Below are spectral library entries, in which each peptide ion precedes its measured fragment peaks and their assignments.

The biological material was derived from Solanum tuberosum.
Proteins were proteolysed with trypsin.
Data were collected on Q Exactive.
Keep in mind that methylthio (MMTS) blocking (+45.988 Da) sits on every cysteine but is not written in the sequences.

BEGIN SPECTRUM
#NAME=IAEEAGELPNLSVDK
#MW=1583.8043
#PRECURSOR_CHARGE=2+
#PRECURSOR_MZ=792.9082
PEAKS
101.079[59]
102.056[171] Imm-E
110.072[73]
120.082[120]
129.097[304]
130.076[121]
136.077[122]
147.110[195]
155.091[57]
157.131[429] a2
159.092[94]
169.105[60]
173.110[255]
175.118[77]
183.118[103]
185.127[728] b2
187.081[187]
201.092[517]
211.141[68]
212.104[214] int. PN
213.114[69]
226.129[76]
228.138[60]
231.095[106]
241.088[158]
243.131[63]
244.147[87]
258.111[178]
259.093[225] int. EE
262.140[166] y2
296.164[59] b3-18
300.145[118]
312.122[160] int. AEE-18
314.171[268] b3
325.185[231] int. LPN
330.130[339] int. AEE
342.180[63]
361.209[85] y3
369.145[113]
371.186[83]
380.190[59]
387.166[61]
394.208[72]
401.167[182] int. AEEA
412.218[86] int. PNLS
415.216[60] a4
443.213[121] b4
448.241[304] y4
493.279[74]
498.185[64]
561.326[114] y5
626.313[125] int. PNLSVD
675.367[57] y6
692.398[62]
700.312[62] b7
735.403[173]
754.405[66] y7-18
772.419[1000] y7
828.484[86]
885.504[303] y8
1014.549[82] y9
1071.569[430] y10
1142.607[245] y11
1271.650[101] y12
END SPECTRUM
Probability correct: 0.99

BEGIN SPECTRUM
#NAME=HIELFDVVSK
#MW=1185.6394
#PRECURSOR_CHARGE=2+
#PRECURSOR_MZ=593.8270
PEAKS
101.084[79]
102.056[116] Imm-E
104.054[79]
110.073[1000] Imm-H
115.084[55]
120.082[605] Imm-F
129.101[515]
130.074[255]
136.077[156]
138.071[97]
141.100[146]
143.105[73]
147.101[375]
156.079[166]
157.127[266]
159.090[135]
163.088[107]
171.116[86]
173.114[84]
175.115[131]
178.135[111]
183.122[153]
185.127[166]
187.109[104] int. VS
199.131[100]
201.122[188]
211.129[67]
213.113[98]
215.132[90]
216.132[118] y2-18
217.113[68]
219.147[59]
223.156[668] a2
227.127[64]
229.122[57]
233.144[59]
234.145[393] y2
239.097[82]
242.148[114]
243.131[83]
249.118[85]
251.148[367] b2
254.150[60]
263.103[133] int. FD
272.177[80]
285.026[170]
299.077[92]
333.213[124] y3
355.073[250]
362.182[144] b3-18
376.187[63] int. LFD
380.196[88] b3
432.277[90] y4
493.278[91] b4
499.317[109]
505.229[72] int. ELFD
537.316[374]
604.299[78]
707.421[86]
755.372[273] b6
808.469[92]
854.441[154] b7
889.475[168]
936.504[144] y8
END SPECTRUM
Probability correct: 0.99

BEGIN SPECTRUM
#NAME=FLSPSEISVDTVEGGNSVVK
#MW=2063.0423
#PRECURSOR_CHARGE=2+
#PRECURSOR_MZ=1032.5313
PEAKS
101.073[131]
110.072[182]
120.082[689] Imm-F
129.099[444]
130.078[192]
136.077[255]
147.111[312] y1
157.100[329]
159.093[183]
167.082[239]
175.119[243]
183.136[140]
185.125[1000]
187.107[156]
199.110[330]
201.117[210]
211.136[127]
213.155[689]
217.092[180]
227.105[553]
228.135[144]
230.082[313]
233.161[714] a2
244.132[176]
246.179[254] y2
254.117[173]
261.154[594]
272.147[209]
296.129[567]
298.154[176]
314.136[835] int. PSE
326.182[350]
348.186[229] b3
383.157[260]
385.238[175]
399.226[216]
401.167[456] int. SPSE
426.198[133]
427.221[455] int. PSEI
432.274[143] y4
486.257[172] y10-18^2
496.242[247]
514.254[371]
556.325[323]
575.229[141]
596.339[143]
603.336[137] y6
643.307[172] b6-18
660.365[503] y7
701.833[364]
789.411[494] y8
799.406[225]
858.933[149] y17^2
888.480[211] y9
914.432[194]
989.526[385] y10
1077.498[278]
1104.554[658] y11
1176.564[178] b11
1203.623[300] y12
1290.653[814] y13
1402.692[384]
1412.793[143]
1727.902[155]
END SPECTRUM
Probability correct: 0.99

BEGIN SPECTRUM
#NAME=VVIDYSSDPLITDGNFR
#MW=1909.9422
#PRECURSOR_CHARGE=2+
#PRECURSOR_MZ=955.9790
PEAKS
101.074[47]
110.072[70]
116.072[325]
120.082[154] Imm-F
129.097[119]
130.069[76]
136.076[400] Imm-Y
147.099[73]
157.097[75]
159.092[125]
171.149[784] a2
173.095[50]
175.118[160] y1
183.139[86]
185.129[119]
187.106[56]
199.144[1000] b2
201.119[74]
203.103[62]
204.131[50]
211.141[90]
213.140[90]
217.126[112]
229.119[165] int. ID
231.088[57]
245.127[83]
251.104[198] int. YS
263.139[62]
267.171[61]
272.136[62]
274.184[208]
279.098[140] int. DY
289.179[43]
312.223[82]
315.162[45]
317.186[71]
322.186[56] y2
326.171[57] int. DPL
328.187[153] int. VID
332.175[61]
348.123[74]
366.127[78] int. DYS
378.166[148]
392.181[129] int. IDY
427.256[223] b4
435.156[61]
447.183[49]
453.162[77] int. DYSS
463.246[66]
477.234[95]
486.262[113]
491.246[82] int. VIDY
493.252[753] y4
550.180[45]
608.278[105] y5
709.325[452] y6
822.410[165] y7
935.494[46] y8
1032.548[961] y9
1147.574[93] y10
1234.606[139] y11
1321.638[204] y12
1484.700[74] y13
1599.729[82] y14
END SPECTRUM
Probability correct: 0.99

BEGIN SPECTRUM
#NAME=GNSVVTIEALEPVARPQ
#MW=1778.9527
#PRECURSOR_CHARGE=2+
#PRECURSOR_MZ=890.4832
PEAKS
110.073[102]
120.082[146]
129.101[323]
130.074[110]
136.077[117]
147.103[160]
155.081[66]
157.105[113]
159.096[144]
169.121[107]
172.073[127] b2
173.116[81]
175.117[120]
183.138[154]
185.136[190]
187.113[157]
197.128[98] int. PV
199.139[109]
201.117[137]
211.137[120]
212.104[75]
213.125[114]
215.139[135] int. TI
226.124[88]
241.095[368] b3-18
243.132[143]
244.134[302]
259.109[210]
260.201[65]
268.166[85] int. PVA
295.140[104]
312.166[99]
313.151[121]
322.156[128]
326.171[83] int. EPV
340.161[313] b4-18
358.175[150] b4
400.228[104] y3
407.237[94]
424.243[130]
439.226[77] b5-18
441.210[72]
471.268[102] y4
472.278[165]
478.277[78]
536.283[72]
540.276[70] b6-18
553.335[81]
577.037[68]
653.361[73] b7-18
667.388[1000] y6
778.420[66] y7-18
796.429[367] y7
865.006[81]
873.450[65]
909.517[325] y8
980.553[389] y9
1087.569[129]
1091.583[65] y10-18
1104.572[93]
1109.596[615] y10
1222.679[202] y11
1323.728[382] y12
1422.795[137] y13
END SPECTRUM
Probability correct: 0.99

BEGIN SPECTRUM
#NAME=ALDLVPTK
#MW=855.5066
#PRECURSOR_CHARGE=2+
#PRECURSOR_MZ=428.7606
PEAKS
101.082[22]
102.056[15]
110.072[39]
116.071[24]
120.082[63]
127.088[13]
129.101[185]
130.081[72]
131.042[24]
136.077[139]
143.111[18]
147.113[189] y1
155.096[27]
157.134[871] a2
159.085[19]
167.069[20]
169.123[34]
171.113[66]
173.127[46]
175.119[32]
179.069[41]
183.139[108]
185.131[231] b2
187.107[53]
197.129[38] int. VP
199.134[163]
201.124[130] int. LD-28
203.128[20]
208.972[15]
211.139[43]
213.147[40]
215.129[20]
217.123[27]
219.120[17]
227.169[23]
228.140[61]
229.120[204] int. LD
230.159[28]
240.136[26]
244.165[28]
248.161[129] y2
258.146[32]
282.155[17]
298.178[19] int. VPT
299.156[40]
300.156[94] b3
309.191[16]
326.191[12]
327.200[96] y3-18
328.167[16]
341.193[19]
342.202[24] int. LDL
345.214[1000] y3
359.029[62]
385.238[12]
444.282[92] y4
543.327[13]
557.367[59] y5
629.341[15]
632.360[15]
654.380[14] y6-18
672.392[231] y6
690.395[19]
785.479[14] y7
END SPECTRUM
Probability correct: 0.99